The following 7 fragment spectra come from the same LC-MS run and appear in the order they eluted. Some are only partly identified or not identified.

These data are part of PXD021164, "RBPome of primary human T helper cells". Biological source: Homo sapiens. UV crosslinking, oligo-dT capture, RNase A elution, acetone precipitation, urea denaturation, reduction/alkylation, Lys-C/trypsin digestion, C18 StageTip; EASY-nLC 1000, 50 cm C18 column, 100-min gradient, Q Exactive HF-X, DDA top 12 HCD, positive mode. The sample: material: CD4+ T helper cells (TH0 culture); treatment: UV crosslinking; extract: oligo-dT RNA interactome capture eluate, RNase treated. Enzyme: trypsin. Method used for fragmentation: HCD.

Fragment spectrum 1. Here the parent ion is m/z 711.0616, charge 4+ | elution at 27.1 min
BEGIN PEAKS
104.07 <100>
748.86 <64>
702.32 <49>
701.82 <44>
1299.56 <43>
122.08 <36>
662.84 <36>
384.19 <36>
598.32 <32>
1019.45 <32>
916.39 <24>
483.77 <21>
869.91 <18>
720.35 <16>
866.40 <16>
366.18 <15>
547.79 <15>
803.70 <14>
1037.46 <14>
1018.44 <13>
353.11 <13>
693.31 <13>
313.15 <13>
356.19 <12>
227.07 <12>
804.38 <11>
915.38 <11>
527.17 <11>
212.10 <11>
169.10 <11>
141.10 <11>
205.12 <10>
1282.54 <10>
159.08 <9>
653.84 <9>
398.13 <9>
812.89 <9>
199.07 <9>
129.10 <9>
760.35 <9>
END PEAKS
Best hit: EDGNEEDKE(+57.02)NQGDETQGQQPPQRR - 0.15; EDGNEE(+57.02)DKENQGDETQGQQPPQRR - 0.15; EDGNEED(+57.02)KENQGDETQGQQPPQRR - 0.10; other - 0.60
The fragments leave the site open.
Measured neutral mass: 2840.217 Da
Peaks accounted for (best match):
* 483.77 = y8^2
* 547.79 = y9^2
* 598.32 = y10^2
* 662.84 = y11^2
* 720.35 = y12^2
* 748.86 = y13^2
* 812.89 = y14^2
* 869.91 = y15^2
* 866.40 = y22^3
* 653.84 = y11-18^2
* 804.38 = y14-17^2
* 227.07 = b2-18
* 398.13 = b4-18
* 527.17 = b5-18

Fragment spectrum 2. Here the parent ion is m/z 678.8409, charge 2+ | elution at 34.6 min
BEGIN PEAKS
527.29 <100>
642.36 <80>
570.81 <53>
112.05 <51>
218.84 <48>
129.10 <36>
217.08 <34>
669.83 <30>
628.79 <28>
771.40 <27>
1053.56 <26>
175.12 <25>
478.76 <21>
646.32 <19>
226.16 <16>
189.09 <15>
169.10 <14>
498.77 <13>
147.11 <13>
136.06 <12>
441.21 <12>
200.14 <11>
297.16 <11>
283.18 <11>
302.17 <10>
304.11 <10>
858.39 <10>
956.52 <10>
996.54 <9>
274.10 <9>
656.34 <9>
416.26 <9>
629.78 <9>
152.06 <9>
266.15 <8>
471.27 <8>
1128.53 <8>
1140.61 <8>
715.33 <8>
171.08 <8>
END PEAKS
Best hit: SESPK(+57.02)EPEQLR - 0.70; SESPKE(+57.02)PEQLR - 0.05; other - 0.25
The fragments leave the site open.
Measured neutral mass: 1355.667 Da
Peaks accounted for (best match):
* 175.12 = y1
* 416.26 = y3
* 642.36 = y5
* 771.40 = y6
* 956.52 = y7
* 478.76 = y7^2
* 1053.56 = y8
* 527.29 = y8^2
* 1140.61 = y9
* 570.81 = y9^2
* 217.08 = b2
* 304.11 = b3
* 715.33 = b6
* 189.09 = a2
* 669.83 = p-18^2
* 283.18 = internal PK(+57.02)

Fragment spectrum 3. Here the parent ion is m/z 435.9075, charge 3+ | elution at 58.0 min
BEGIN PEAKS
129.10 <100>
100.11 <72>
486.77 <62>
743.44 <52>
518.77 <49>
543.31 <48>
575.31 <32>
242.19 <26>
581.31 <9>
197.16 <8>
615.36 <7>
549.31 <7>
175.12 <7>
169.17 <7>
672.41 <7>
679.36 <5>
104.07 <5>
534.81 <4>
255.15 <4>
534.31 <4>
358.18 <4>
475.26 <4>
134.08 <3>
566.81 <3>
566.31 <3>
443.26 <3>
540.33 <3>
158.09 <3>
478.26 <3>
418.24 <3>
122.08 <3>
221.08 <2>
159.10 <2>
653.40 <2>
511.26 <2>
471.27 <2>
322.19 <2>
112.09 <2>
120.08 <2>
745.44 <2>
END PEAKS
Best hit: (+57.02)-VLSNRPIM(+15.99)FR - 0.90
Share of listed intensity explained: 64%; Measured neutral mass: 1304.701 Da; Residues whose order the peaks leave open: N4-R5, P6-M8
Peaks accounted for:
* 175.12 = y1
* 322.19 = y2
* 679.36 = y5
* 475.26 = y7^2
* 518.77 = y8^2
* 575.31 = y9^2
* 566.31 = b9^2
* 158.09 = y1-17
* 615.36 = y5-64
* 443.26 = y7-64^2
* 486.77 = y8-64^2
* 543.31 = y9-64^2
* 129.10 = a1
* 242.19 = a2
* 358.18 = internal SNR
* 471.27 = internal LSNR
* 112.09 = immonium R-17
* 120.08 = immonium F
* 566.81 = b9^2 M+1

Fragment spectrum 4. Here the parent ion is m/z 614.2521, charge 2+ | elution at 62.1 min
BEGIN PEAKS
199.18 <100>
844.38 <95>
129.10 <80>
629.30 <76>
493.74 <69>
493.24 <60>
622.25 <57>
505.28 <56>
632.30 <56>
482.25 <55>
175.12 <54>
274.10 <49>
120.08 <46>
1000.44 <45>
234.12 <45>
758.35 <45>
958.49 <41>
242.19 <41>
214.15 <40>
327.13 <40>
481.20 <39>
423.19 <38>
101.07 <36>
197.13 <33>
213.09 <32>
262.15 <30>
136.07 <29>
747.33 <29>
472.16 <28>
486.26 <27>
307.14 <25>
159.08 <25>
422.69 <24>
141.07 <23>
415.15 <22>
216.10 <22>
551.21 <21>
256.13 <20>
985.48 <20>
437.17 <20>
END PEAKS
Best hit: ADD(-18.01)ADEFGYSR - 0.35; AD(-18.01)DADEFGYSR - 0.35; ADDAD(-18.01)EFGYSR - 0.20
The fragments leave the site open.
Measured neutral mass: 1226.490 Da
Peaks accounted for (best match):
* 175.12 = y1
* 262.15 = y2
* 629.30 = y5
* 758.35 = y6
* 159.08 = a2
* 120.08 = immonium F
* 136.07 = immonium Y

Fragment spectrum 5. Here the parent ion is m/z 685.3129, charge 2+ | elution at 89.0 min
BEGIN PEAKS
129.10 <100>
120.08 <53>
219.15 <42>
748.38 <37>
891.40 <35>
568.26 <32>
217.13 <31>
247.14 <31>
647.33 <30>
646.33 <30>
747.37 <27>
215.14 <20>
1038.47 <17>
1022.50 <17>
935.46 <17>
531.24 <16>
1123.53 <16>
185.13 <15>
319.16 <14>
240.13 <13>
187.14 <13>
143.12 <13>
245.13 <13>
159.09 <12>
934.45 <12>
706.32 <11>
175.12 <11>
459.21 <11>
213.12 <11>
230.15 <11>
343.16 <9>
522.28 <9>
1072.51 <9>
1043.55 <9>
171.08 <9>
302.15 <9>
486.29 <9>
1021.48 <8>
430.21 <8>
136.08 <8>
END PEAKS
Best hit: FSPFGQIEEC(+57.02)R - 0.99
Share of listed intensity explained: 20%; Measured neutral mass: 1368.611 Da; Residues whose order the peaks leave open: F1-S2, G5-Q6, I7-C10
Peaks accounted for:
* 175.12 = y1
* 706.32 = y5
* 891.40 = y7
* 1038.47 = y8
* 568.26 = y9^2
* 120.08 = immonium F

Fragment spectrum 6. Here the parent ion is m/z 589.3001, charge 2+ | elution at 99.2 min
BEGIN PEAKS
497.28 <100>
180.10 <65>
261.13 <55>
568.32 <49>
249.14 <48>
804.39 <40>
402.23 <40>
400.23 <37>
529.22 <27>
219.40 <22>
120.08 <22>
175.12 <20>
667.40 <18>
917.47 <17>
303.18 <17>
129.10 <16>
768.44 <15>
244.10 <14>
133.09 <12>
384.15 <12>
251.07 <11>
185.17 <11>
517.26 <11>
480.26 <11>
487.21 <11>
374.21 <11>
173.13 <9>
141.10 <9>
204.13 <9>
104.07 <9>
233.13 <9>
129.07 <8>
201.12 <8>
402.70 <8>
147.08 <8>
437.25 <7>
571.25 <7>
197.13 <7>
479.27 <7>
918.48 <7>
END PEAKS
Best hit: IM(+15.99)LPW(+3.99)DPTGK - 0.85; other - 0.15
Share of listed intensity explained: 27%; Measured neutral mass: 1176.586 Da; Residues whose order the peaks leave open: I1-M2, P4-W5, P7-T8, G9-K10
Peaks accounted for:
* 204.13 = y2
* 402.23 = y4
* 517.26 = y5
* 804.39 = y7
* 402.70 = y7^2
* 917.47 = y8
* 261.13 = b2
* 374.21 = b3
* 129.10 = y1-18
* 197.13 = b2-64
* 233.13 = a2

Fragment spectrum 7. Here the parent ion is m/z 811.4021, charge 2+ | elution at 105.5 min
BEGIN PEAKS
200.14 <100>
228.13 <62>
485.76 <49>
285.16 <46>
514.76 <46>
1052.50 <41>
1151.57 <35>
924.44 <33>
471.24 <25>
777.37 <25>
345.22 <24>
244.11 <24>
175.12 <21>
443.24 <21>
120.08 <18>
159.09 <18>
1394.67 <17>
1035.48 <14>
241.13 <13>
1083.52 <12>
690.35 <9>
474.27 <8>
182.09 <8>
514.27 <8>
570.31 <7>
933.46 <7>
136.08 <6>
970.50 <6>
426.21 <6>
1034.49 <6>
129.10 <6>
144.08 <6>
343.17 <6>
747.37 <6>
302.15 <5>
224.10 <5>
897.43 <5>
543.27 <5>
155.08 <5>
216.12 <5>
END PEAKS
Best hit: (+57.02)-GLGWVQFSSEEGLR - 0.70; other - 0.30
Measured neutral mass: 1620.790 Da
Peaks accounted for:
* 175.12 = y1
* 345.22 = y3
* 474.27 = y4
* 690.35 = y6
* 777.37 = y7
* 924.44 = y8
* 1052.50 = y9
* 1151.57 = y10
* 1394.67 = y12
* 228.13 = b2
* 285.16 = b3
* 471.24 = b4
* 570.31 = b5
* 1034.49 = y9-18
* 1035.48 = y9-17
* 200.14 = a2
* 443.24 = a4
* 216.12 = internal GW-28
* 244.11 = internal GW
* 343.17 = internal GWV
* 120.08 = immonium F
* 159.09 = immonium W